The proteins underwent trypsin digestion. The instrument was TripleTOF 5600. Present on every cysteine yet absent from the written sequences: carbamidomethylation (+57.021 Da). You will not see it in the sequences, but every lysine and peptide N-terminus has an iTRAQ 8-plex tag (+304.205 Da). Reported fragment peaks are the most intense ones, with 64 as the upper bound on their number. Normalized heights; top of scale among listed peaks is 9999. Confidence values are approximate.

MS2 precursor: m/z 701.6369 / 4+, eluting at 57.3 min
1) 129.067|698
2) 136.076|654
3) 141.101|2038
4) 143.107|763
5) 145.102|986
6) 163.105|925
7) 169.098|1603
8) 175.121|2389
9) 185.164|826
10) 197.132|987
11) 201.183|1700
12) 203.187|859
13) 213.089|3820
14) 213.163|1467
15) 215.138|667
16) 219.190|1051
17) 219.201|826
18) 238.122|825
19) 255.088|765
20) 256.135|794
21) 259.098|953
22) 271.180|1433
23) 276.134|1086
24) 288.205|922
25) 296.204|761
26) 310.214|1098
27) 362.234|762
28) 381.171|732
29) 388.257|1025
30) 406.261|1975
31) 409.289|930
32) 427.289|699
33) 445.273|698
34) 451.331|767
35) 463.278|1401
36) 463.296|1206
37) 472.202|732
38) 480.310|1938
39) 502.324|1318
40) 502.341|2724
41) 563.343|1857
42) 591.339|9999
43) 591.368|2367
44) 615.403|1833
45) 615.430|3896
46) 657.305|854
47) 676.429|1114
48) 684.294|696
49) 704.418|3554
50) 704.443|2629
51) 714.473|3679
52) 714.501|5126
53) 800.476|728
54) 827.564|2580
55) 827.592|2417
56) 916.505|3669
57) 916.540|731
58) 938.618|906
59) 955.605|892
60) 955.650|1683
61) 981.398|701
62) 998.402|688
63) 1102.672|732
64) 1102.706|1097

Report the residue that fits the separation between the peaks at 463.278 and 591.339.
The gap is 128.061, which matches glutamine (Q), residue mass 128.059.

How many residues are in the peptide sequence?
Peptide length = 23 residues.

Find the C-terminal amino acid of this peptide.
Arginine [R].

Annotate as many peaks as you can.
141.101 (PA-CO internal) | 169.098 (PA internal) | 175.121 (y1+) | 185.164 (IV-CO internal) | 213.089 (PD internal) | 213.163 (IV internal) | 215.138 (LT internal) | 271.180 (y2-NH3+) | 276.134 (FQ internal) | 288.205 (y2+) | 406.261 (b1+) | 445.273 (b2-H2O+) | 463.278 (b2+) | 472.202 (PASTD internal) | 502.341 (y4+) | 563.343 (a3+) | 591.339 (b3+) | 615.430 (y5+) | 676.429 (a4+) | 704.418 (b4+) | 714.501 (y6+) | 827.564 (y7+) | 916.505 (b6+) | 938.618 (y8-NH3+) | 1102.706 (y9+)

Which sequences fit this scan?
1) TGQLPDPASTDNAEFQIVLTIIR	99%